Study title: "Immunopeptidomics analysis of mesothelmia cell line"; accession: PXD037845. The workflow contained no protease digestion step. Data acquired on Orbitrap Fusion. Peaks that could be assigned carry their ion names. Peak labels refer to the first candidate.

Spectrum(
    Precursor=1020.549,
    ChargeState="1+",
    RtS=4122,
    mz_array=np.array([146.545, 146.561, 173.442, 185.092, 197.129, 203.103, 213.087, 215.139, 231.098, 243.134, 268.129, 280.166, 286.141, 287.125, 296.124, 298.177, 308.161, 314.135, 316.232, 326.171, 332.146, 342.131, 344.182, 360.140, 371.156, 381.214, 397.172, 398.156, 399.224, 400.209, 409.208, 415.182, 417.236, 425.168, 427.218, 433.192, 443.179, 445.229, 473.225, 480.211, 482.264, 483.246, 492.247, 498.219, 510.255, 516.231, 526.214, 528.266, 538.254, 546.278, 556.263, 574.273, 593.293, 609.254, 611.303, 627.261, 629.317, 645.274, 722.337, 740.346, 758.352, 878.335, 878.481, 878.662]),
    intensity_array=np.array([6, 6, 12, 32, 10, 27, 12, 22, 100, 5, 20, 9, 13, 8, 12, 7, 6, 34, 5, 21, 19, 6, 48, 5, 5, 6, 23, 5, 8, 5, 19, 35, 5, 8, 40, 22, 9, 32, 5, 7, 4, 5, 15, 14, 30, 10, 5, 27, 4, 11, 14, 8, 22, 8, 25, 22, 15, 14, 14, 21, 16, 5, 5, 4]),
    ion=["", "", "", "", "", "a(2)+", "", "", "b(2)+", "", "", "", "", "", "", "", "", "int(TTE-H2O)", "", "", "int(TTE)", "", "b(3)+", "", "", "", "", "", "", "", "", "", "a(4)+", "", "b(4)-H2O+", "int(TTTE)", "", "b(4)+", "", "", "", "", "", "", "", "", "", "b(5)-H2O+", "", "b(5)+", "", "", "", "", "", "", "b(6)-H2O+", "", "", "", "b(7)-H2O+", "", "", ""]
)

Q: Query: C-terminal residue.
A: Leucine or isoleucine, written L/I.

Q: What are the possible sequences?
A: TEITTTEII 98%

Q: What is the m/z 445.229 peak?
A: That's b(4)+ at m/z 445.229, in other words the first 4 residues (TEIT), charge 1+.